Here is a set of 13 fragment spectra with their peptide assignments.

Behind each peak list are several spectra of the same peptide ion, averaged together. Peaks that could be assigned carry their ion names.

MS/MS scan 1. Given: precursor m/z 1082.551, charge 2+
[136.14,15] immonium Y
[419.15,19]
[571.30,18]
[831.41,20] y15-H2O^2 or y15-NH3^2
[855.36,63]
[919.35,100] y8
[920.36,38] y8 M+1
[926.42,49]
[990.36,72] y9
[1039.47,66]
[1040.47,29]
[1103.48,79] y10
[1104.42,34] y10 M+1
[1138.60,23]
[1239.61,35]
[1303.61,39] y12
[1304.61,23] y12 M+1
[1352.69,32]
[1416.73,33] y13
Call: LVSEGYVLTVLAPNDEAM[Oxidation]AR
Assignment confidence: very likely, 90%
Molecular formula: C94H154N24O32S

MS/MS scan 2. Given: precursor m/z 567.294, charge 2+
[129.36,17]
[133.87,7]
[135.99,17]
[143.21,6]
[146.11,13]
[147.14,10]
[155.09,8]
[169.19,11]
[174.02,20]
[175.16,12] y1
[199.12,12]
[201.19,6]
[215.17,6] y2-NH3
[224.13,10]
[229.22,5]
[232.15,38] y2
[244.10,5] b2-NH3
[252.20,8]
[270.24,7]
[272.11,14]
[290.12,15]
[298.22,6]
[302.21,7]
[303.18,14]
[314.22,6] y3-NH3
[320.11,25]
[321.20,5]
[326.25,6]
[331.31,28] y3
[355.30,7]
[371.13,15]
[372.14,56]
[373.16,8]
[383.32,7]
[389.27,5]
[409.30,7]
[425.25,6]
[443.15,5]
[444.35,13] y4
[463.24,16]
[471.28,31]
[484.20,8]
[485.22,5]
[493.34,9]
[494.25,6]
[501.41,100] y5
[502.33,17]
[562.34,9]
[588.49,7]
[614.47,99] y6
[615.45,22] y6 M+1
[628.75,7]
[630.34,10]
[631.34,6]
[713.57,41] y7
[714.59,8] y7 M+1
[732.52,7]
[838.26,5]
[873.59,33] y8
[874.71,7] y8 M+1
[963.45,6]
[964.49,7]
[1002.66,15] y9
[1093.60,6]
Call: MEC[Carbamidomethyl]VLGLVGR
Assignment confidence: near certain, 99%
Molecular formula: C47H84N14O14S2

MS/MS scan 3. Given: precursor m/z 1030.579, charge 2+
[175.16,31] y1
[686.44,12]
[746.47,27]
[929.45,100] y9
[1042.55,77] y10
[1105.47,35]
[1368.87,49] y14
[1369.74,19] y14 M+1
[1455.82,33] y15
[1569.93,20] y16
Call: LLYTNSGVGLLALGSNAIQR
Assignment confidence: very likely, 90%
Molecular formula: C91H154N26O28

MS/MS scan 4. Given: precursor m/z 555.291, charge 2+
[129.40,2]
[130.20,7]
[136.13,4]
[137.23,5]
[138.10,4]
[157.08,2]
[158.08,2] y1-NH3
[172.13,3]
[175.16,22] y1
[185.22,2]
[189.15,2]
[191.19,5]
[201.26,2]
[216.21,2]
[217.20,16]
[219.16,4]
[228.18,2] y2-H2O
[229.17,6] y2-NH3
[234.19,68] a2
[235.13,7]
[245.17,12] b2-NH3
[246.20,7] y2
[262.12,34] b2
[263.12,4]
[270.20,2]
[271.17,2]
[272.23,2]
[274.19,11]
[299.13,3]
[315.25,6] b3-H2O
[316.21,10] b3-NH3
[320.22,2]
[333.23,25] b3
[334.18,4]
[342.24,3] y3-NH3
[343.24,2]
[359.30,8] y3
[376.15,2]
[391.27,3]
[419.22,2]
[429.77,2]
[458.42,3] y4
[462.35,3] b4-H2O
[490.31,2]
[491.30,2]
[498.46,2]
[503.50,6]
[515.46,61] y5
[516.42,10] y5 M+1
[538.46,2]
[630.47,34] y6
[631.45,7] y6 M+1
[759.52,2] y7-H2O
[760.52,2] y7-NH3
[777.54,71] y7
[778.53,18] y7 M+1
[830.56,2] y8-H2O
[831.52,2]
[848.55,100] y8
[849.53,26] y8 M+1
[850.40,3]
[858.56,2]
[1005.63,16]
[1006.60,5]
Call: NFAFDGVIAR
Assignment confidence: near certain, 99%
Molecular formula: C51H76N14O14

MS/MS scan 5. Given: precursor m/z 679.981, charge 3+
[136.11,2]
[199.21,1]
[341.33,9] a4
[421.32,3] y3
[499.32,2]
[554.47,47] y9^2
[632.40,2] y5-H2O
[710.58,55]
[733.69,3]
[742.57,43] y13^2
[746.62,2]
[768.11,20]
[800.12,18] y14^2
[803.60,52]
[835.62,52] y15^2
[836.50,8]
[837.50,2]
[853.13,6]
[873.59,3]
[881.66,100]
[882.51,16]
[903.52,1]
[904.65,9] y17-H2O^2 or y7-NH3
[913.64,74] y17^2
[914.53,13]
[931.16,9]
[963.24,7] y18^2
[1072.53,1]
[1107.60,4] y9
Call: LVGVADGM[Oxidation]GDGEDRDNFVR
Assignment confidence: very likely, 90%
Molecular formula: C83H132N26O32S

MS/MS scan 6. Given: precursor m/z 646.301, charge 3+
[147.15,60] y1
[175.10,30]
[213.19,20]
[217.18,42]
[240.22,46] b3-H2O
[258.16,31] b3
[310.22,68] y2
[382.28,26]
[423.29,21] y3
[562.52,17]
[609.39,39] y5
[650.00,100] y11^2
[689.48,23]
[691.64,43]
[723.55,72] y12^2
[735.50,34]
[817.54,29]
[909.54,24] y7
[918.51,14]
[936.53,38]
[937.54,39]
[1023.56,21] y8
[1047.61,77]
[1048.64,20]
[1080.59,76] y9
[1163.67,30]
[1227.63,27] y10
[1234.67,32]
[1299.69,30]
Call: LGSAYFAM[Oxidation]GNYHDALYK
Assignment confidence: near certain, 99%
Molecular formula: C89H125N21O26S

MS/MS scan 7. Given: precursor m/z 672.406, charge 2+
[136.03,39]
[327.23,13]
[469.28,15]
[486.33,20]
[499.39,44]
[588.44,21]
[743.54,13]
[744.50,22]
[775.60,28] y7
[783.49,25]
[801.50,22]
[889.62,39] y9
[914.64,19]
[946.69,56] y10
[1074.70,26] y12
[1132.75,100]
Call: LVGAGGGGFALLLAK
Assignment confidence: very likely, 90%
Molecular formula: C63H106N16O16

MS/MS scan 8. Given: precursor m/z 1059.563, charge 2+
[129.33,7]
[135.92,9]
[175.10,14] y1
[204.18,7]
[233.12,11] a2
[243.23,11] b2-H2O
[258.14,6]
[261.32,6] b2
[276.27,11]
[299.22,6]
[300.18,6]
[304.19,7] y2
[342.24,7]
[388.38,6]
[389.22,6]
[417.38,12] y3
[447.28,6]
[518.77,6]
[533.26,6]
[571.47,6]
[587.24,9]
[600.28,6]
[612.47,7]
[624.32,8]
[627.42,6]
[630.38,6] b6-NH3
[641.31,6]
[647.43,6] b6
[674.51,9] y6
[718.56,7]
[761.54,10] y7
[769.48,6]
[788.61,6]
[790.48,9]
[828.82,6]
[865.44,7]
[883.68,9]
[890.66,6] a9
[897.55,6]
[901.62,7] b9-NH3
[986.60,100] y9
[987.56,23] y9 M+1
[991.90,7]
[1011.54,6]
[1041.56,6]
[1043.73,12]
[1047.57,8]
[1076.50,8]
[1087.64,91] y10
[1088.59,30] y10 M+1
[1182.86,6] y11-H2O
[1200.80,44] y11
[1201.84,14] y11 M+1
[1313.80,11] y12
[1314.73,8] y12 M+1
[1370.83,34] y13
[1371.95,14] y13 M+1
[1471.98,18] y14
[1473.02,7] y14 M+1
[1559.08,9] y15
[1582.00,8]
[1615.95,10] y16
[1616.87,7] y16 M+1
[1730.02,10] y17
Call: LFQNGSTGLITPQSSGLIER
Assignment confidence: near certain, 99%
Molecular formula: C92H152N26O31

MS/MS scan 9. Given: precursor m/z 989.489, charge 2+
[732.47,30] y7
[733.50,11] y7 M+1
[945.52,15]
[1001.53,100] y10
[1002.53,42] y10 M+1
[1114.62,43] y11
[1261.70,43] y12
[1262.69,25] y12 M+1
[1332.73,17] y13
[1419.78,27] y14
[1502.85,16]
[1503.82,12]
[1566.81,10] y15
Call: QLAVM[Oxidation]SAFLGPDQAATEGR
Assignment confidence: very likely, 90%
Molecular formula: C84H136N24O29S

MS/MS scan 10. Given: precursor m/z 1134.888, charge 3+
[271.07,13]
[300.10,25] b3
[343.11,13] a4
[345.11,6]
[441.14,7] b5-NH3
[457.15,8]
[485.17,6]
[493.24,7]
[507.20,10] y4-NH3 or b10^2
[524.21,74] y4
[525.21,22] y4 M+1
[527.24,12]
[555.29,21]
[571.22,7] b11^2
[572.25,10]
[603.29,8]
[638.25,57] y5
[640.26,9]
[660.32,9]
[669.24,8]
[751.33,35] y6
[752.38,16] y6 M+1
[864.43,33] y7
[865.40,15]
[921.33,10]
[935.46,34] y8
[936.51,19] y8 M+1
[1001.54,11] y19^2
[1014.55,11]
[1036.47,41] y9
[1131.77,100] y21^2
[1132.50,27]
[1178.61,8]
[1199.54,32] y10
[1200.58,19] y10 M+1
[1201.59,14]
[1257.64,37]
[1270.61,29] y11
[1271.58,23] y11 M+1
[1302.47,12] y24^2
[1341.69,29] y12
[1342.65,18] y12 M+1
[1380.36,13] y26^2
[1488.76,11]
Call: LDAASWGVNVQPYSGSPANFAAYTALLNPHDR
Assignment confidence: very likely, 90%
Molecular formula: C153H224N42O47

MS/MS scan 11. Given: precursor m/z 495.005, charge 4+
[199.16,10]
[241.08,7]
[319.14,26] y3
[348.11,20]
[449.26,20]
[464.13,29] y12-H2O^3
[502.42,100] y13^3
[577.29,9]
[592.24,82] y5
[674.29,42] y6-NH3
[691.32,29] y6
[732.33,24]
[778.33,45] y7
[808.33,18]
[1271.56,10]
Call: NSTGIPHILEHSVLC[Carbamidomethyl]GSR
Assignment confidence: very likely, 90%
Molecular formula: C83H137N27O27S

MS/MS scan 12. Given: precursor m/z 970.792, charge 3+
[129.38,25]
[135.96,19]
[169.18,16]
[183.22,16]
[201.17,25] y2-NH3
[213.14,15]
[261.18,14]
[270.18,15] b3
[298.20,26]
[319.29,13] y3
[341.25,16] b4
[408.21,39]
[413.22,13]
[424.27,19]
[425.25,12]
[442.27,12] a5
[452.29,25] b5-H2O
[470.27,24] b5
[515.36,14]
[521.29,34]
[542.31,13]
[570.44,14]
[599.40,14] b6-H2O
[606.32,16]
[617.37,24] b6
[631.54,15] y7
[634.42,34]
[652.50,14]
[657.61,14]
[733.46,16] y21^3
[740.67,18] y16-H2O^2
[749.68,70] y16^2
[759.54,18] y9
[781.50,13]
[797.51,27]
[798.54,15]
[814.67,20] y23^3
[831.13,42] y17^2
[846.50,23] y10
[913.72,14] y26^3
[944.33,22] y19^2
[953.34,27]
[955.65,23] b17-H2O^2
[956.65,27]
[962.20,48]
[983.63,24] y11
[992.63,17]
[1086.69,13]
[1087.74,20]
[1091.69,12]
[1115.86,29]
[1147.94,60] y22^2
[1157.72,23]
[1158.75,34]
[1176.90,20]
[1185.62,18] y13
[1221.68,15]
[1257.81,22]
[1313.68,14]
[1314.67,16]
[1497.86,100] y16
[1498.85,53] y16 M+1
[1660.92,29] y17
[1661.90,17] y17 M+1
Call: N[Deamidated]GPAEFPYM[Oxidation]LLYPNTSDHSGAAAGLTAK
Assignment confidence: very likely, 90%
Molecular formula: C129H192N32O43S

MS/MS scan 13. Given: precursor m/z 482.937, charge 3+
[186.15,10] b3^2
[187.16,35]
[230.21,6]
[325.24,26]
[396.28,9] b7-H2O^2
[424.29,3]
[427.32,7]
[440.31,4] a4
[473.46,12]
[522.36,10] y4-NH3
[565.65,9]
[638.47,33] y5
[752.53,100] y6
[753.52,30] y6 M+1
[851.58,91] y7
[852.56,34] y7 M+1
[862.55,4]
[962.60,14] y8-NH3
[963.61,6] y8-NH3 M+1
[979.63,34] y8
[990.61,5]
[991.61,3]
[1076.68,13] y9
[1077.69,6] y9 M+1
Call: LWAPQVNVLNHR
Assignment confidence: very likely, 90%
Molecular formula: C66H103N21O16

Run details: The sample comes from Zea mays. Peptides were fragmented with HCD. MS2 resolution: low (0.5 m/z tolerance).